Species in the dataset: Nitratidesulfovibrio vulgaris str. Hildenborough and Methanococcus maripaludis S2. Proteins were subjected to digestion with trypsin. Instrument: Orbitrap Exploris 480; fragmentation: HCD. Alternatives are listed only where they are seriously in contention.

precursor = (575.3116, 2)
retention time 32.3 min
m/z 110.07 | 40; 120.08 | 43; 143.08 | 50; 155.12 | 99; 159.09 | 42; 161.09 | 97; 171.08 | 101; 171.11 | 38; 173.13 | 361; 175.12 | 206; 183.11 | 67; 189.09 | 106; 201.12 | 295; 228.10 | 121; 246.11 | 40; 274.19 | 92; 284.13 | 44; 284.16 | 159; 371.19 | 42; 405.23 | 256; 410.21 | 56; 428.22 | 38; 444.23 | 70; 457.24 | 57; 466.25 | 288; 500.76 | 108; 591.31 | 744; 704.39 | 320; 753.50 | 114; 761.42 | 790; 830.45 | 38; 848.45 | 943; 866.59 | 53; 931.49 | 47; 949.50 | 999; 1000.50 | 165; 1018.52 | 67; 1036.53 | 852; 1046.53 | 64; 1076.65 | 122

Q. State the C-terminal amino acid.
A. Arginine, written R.

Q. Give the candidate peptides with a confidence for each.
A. LSTSGLWMVR
Match confidence: almost certain

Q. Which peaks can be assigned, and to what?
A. 175.12 y1, 274.19 y2, 405.23 y3, 591.31 y4, 704.39 y5, 761.42 y6, 848.45 y7, 949.50 y8, 1036.53 y9, 201.12 b2, 931.49 y8-H2O, 466.25 y8-H2O^2, 1018.52 y9-H2O, 183.11 b2-H2O, 284.16 b3-H2O, 371.19 b4-H2O, 428.22 b5-H2O, 173.13 a2, 161.09 int. ST-CO, 171.08 int. ST-H2O, 171.11 int. GL, 189.09 int. ST, 228.10 int. TSG-H2O, 246.11 int. TSG, 159.09 imm(W)

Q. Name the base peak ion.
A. m/z 949.50, ion y8, the last 8 residues (TSGLWMVR), charge 1+.

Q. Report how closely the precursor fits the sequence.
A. The deviation from the calculated m/z of 575.3079 is +6.5 ppm.